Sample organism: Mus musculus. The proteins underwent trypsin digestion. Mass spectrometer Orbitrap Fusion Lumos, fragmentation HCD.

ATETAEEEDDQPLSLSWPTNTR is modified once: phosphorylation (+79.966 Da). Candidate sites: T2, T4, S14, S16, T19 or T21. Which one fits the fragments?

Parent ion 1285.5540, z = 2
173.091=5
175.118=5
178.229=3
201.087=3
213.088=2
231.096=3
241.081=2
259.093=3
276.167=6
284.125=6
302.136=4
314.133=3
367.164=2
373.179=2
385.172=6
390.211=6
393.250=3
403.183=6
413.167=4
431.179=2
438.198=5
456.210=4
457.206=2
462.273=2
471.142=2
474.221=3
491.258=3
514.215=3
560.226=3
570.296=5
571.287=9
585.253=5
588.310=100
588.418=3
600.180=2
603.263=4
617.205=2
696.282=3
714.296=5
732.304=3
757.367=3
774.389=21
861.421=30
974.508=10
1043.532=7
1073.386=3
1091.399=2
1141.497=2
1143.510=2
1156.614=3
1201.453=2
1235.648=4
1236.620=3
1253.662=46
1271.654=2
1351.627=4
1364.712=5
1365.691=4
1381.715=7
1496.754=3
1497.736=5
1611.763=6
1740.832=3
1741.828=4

Putting the modification on S14 matches y7 at 861.421 and y8 at 974.508; putting it on S16 does not. Agreement with y5 at 588.310, y6 at 774.389 and y7 at 861.421 is found for S14 but not for T19. Ion(s) y5 at 588.310, y6 at 774.389 and y7 at 861.421: match for S14, no match for T21. Localized to S14: ATETAEEEDDQPLS(+79.97)LSWPTNTR.

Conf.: 0.99
Marked peaks:
173.091  b2
175.118  y1
201.087  internal-AE
213.088  internal-TE-H2O
231.096  internal-TE
241.081  internal-EE-H2O
259.093  internal-EE
276.167  y2
284.125  b3-H2O
302.136  b3
373.179  y3-NH3
385.172  b4-H2O
390.211  y3
403.183  b4
431.179  internal-ETAE
456.210  b5-H2O
474.221  b5
491.258  y4
570.296  y5-H2O
571.287  y5-NH3
585.253  b6-H2O
588.310  y5
603.263  b6
714.296  b7-H2O
732.304  b7
757.367  y6-NH3
774.389  y6
861.421  y7
974.508  y8
1043.532  y9-H3PO4
1073.386  b10-H2O
1091.399  b10
1141.497  y9
1156.614  y10-H3PO4
1201.453  b11-H2O
1253.662  y11-H3PO4
1351.627  y11
1381.715  y12-H3PO4
1496.754  y13-H3PO4
1611.763  y14-H3PO4
1740.832  y15-H3PO4
1741.828  y15-H3PO4 iso1